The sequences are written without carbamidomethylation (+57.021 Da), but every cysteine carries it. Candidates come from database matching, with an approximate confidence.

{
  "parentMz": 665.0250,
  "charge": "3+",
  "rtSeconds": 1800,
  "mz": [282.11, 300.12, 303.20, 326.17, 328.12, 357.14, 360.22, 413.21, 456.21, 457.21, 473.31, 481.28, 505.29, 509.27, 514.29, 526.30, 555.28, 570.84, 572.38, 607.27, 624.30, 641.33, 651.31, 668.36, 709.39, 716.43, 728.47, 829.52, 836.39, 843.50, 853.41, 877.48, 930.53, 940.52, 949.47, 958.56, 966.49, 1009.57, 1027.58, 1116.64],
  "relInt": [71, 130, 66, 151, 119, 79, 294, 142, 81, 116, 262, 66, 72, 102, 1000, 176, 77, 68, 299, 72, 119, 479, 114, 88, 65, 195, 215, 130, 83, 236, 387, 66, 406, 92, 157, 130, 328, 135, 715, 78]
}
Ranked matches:
  LANNLDPDLPSDGVVIGVGK, probability 0.99
Calculated mass: 1992.0528 Da | Explained intensity: 87% | Protein: Carboxyl transferase domain protein (MXAN_3759, Q1D5Y2) | Position in protein: 57-76 | Taxon: Myxococcus xanthus | Order not fixed by the main ion series: L1-N4, P7-D8, G13-V14, V18-K20
Fragment annotation: 303.20 (y3) | 360.22 (y4) | 473.31 (y5) | 572.38 (y6) | 728.47 (y8) | 843.50 (y9) | 930.53 (y10) | 1027.58 (y11) | 514.29 (y11++) | 570.84 (y12++) | 413.21 (b4) | 526.30 (b5) | 641.33 (b6) | 853.41 (b8) | 966.49 (b9) | 1009.57 (y11-H2O) | 505.29 (y11-H2O++) | 668.36 (y14-NH3++) | 509.27 (b5-NH3) | 624.30 (b6-NH3) | 836.39 (b8-NH3) | 949.47 (b9-NH3) | 282.11 (internal PSD-H2O) | 300.12 (internal PSD) | 326.17 (internal LDP) | 328.12 (internal DPD) | 357.14 (internal PSDG) | 456.21 (internal PSDGV) | 457.21 (internal NNLD) | 555.28 (internal PSDGVV)

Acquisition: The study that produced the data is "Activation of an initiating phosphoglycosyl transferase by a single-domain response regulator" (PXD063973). The specimen is from Myxococcus xanthus DK 1622. The sample: strain: DK1622 background; material: cells. The sample was digested using trypsin. How were the spectra acquired? On Orbitrap Exploris 480, using HCD.